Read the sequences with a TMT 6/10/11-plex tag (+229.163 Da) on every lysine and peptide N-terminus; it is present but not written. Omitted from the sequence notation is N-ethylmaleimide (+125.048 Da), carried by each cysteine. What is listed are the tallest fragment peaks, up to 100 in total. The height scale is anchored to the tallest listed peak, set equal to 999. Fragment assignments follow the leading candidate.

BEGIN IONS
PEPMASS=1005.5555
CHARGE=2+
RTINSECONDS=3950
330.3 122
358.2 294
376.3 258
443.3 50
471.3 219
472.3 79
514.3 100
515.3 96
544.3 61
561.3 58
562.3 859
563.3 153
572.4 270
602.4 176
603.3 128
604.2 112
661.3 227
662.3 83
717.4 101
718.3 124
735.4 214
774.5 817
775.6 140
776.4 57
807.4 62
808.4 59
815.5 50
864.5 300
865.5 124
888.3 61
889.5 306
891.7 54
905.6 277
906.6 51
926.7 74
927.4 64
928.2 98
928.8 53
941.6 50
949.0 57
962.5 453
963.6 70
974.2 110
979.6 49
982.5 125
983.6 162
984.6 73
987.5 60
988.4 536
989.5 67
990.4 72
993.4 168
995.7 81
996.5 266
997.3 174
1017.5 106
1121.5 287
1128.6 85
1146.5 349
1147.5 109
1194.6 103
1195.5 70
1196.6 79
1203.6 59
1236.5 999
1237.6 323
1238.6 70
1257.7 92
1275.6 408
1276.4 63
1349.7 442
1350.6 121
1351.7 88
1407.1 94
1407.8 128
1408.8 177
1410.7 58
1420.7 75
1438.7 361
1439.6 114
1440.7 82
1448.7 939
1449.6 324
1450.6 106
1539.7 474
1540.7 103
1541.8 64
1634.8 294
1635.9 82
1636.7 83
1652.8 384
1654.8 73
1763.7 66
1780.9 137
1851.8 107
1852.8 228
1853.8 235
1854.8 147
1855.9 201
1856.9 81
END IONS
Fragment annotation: 376.3 y1 +K; 562.3 y2 +W; 661.3 y3 +V; 774.5 y4 +L; 889.5 y5 +D; 1017.5 y6 +Q; 1146.5 y7 +E; 1275.6 y8 +E; 1438.7 y9 +Y; 1539.7 y10 +T; 1652.8 y11 +L; 358.2 b1 +Q; 471.3 b2 +L; 572.4 b3 +T; 735.4 b4 +Y; 864.5 b5 +E; 993.4 b6 +E; 1121.5 b7 +Q; 1236.5 b8 +D; 1349.7 b9 +L; 1448.7 b10 +V; 1634.8 b11 +W; 1128.6 y7-18; 1257.7 y8-18; 717.4 b4-18; 718.3 b4-17; 330.3 a1; 443.3 a2; 996.5 parent-18^2+; 472.3 b2 M+1; 563.3 y2 M+1; 662.3 y3 M+1; 775.6 y4 M+1; 865.5 b5 M+1; 1147.5 y7 M+1; 1237.6 b8 M+1; 1276.4 y8 M+1; 1350.6 b9 M+1; 1439.6 y9 M+1; 1449.6 b10 M+1; 1540.7 y10 M+1; 1635.9 b11 M+1
First choice: QLTYEEQDLVWK
Chance of being right: 99%
Lower-ranked matches: none
Calculated mass: 2009.0875 Da
Error: +4.4 ppm
Explained intensity: 64%
Cleavages seen: 11 of 11
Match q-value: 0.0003
Measured neutral mass: 2009.096 Da

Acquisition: Sample: Mus musculus. Digestion enzyme: trypsin. The peptide ions were fragmented by CID; the mass spectrometer was LTQ Orbitrap Velos. Fragments were measured at unit resolution, so match them within 0.5 m/z.